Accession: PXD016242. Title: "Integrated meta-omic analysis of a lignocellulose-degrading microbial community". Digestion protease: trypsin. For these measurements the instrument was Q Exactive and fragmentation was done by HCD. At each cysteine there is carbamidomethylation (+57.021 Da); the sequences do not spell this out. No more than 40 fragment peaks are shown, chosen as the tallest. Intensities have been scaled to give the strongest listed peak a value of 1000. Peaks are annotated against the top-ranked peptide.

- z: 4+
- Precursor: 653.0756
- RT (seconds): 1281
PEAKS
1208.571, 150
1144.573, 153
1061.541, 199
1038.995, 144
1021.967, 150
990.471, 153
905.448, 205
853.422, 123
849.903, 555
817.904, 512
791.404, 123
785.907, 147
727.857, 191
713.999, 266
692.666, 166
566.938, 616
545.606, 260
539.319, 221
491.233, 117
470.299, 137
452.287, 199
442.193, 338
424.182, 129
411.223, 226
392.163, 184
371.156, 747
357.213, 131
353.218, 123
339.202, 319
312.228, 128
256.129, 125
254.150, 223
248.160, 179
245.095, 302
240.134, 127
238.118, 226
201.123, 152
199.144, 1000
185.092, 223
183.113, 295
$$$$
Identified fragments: 248.160: y2 | 411.223: y3 | 539.319: y4 | 791.404: y6 | 905.448: y7 | 1061.541: y9 | 1208.571: y10 | 727.857: y12++ | 849.903: y14++ | 566.938: y14+++ | 1021.967: y18++ | 713.999: y19+++ | 199.144: b2 | 312.228: b3 | 470.299: b5 | 1144.573: y10-CH4SO | 817.904: y14-CH4SO++ | 452.287: b5-H2O | 183.113: int. IS-H2O | 185.092: int. PS | 201.123: int. IS | 238.118: int. SAP-H2O | 245.095: int. PM(ox) | 256.129: int. SAP | 371.156: int. PSAD | 392.163: int. PM(ox)F | 442.193: int. PSADA | 491.233: int. PM(ox)FV
Candidate: VVISAPSADAPM(ox)FVM(ox)GVNHDKYTK
Posterior probability: 0.99
PTMs: oxidation on M12 and oxidation on M15; Calculated mass: 2608.2665 Da; Error: +2.6 ppm; Backbone bonds with an ion: 13 of 23; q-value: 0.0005; Protein's organism: Acetivibrio thermocellus; Observed mass: 2608.273 Da